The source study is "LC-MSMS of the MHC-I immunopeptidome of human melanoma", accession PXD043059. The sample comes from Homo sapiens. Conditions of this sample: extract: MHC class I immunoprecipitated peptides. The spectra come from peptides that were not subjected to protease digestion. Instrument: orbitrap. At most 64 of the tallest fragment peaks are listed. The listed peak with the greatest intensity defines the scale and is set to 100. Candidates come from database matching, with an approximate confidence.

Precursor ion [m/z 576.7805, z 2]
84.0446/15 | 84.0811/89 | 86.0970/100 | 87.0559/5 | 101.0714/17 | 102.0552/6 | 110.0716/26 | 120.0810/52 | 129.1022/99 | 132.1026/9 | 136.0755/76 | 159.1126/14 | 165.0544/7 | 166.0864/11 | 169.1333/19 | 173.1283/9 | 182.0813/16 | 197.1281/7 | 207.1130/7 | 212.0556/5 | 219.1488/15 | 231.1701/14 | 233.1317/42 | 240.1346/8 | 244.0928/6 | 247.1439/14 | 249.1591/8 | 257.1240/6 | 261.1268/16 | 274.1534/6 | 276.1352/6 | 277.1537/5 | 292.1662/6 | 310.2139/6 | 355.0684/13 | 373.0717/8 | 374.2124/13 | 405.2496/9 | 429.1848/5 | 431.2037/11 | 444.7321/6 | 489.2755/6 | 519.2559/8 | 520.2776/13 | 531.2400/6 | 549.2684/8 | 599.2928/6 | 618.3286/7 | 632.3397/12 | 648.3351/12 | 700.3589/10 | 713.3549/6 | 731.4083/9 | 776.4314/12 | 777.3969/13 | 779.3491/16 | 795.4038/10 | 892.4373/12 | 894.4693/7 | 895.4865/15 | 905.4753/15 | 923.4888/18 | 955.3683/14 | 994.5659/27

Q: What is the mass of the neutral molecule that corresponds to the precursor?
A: Neutral mass = 2 × (m/z − 1.00728) = 1151.546 Da.

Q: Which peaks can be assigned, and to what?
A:
166.0864 y1 +F
431.2037 y3 +HQ
779.3491 y6 +GQY
892.4373 y7 +L
261.1268 b2 +M[Oxidation]L
374.2124 b3 +L
276.1352 y2-18
197.1281 b2-64
310.2139 b3-64
233.1317 a2
84.0446 imm Q-17
86.0970 imm L/I
101.0714 imm Q
110.0716 imm H
120.0810 imm F
136.0755 imm Y

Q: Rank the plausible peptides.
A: {"M[Oxidation]LLGQYHQF": 0.90}
Probable co-eluting peptide: KYIDQKFVL, 2+, precursor 577.33. Ions: y1 132.1026, y2 231.1701, b2 292.1662, b3 405.2496, b4 520.2776, b5 648.3351, b6 776.4314